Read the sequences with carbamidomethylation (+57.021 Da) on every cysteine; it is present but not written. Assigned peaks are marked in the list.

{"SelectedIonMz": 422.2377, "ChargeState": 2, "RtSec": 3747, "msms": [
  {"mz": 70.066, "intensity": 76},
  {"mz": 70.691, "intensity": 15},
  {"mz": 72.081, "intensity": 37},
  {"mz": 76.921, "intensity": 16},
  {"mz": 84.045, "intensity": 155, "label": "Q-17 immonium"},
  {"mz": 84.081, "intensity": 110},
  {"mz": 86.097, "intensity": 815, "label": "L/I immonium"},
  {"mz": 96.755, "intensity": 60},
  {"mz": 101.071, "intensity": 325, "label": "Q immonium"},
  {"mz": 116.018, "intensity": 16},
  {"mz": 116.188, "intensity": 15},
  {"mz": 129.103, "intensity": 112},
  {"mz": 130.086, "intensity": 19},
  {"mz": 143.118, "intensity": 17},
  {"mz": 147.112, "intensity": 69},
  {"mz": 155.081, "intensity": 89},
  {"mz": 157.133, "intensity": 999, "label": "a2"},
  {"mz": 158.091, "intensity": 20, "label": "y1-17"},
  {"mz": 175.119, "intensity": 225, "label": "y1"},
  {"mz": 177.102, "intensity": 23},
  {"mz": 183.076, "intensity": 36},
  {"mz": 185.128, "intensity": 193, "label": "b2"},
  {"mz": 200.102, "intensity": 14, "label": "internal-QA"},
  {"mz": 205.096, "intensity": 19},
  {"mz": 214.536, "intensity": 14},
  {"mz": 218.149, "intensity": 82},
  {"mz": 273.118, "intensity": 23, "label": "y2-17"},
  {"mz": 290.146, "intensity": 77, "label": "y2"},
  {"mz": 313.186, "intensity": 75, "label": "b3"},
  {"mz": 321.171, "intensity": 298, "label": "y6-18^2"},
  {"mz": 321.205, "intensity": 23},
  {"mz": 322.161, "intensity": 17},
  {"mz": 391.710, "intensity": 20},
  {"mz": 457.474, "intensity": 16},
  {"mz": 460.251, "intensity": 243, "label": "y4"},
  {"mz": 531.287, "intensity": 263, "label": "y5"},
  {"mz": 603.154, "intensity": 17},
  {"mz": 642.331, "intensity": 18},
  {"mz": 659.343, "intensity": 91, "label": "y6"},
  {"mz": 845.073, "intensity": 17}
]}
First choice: AIQAGLDR
Probability: 99%
Modifications: none
Theoretical neutral mass: 842.4610 Da
Precursor mass error: -0.2 ppm
Share of listed intensity explained: 80%
Cleavages seen: 5 of 7
Measured neutral mass: 842.461 Da

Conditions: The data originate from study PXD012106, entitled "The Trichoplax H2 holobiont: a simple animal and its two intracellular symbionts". Taxon: Trichoplax sp. H2. Conditions of this sample: material: whole animals. Proteins were digested with trypsin. Fragmentation: HCD; instrument: Q Exactive.